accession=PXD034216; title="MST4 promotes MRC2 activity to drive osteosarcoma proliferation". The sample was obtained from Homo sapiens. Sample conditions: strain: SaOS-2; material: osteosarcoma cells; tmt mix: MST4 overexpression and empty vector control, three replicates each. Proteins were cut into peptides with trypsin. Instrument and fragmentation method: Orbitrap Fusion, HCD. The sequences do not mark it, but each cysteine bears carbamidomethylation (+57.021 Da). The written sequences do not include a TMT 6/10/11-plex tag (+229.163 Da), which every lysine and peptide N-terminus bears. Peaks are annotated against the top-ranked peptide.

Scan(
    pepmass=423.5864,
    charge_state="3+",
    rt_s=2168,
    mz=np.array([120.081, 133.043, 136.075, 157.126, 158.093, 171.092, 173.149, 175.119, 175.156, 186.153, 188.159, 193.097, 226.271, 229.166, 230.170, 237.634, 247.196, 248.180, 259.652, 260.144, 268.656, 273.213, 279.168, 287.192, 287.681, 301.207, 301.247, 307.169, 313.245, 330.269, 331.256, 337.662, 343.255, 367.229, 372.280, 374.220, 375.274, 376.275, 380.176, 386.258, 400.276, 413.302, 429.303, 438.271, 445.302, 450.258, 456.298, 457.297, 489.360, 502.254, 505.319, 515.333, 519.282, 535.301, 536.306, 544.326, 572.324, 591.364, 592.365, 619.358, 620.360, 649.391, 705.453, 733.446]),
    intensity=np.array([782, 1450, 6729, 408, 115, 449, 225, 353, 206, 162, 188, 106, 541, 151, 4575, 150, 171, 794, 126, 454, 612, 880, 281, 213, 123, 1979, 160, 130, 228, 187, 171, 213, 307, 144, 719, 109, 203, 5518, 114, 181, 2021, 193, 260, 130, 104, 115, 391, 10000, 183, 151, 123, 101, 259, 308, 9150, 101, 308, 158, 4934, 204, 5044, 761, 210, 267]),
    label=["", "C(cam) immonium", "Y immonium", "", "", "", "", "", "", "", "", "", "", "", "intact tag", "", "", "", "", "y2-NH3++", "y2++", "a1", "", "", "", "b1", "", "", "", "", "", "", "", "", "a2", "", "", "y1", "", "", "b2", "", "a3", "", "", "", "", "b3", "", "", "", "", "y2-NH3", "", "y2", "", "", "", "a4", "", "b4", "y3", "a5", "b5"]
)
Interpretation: AVGYICK (confident, 99%)
PTMs: only the fixed ones; Theoretical neutral mass: 1267.7364 Da; Precursor error: +0.7 ppm; Share of listed intensity explained: 84%; Backbone bonds with an ion: 6 of 6; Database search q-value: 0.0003; Species: Homo sapiens; Observed mass: 1267.737 Da; Residues whose order the peaks leave open: none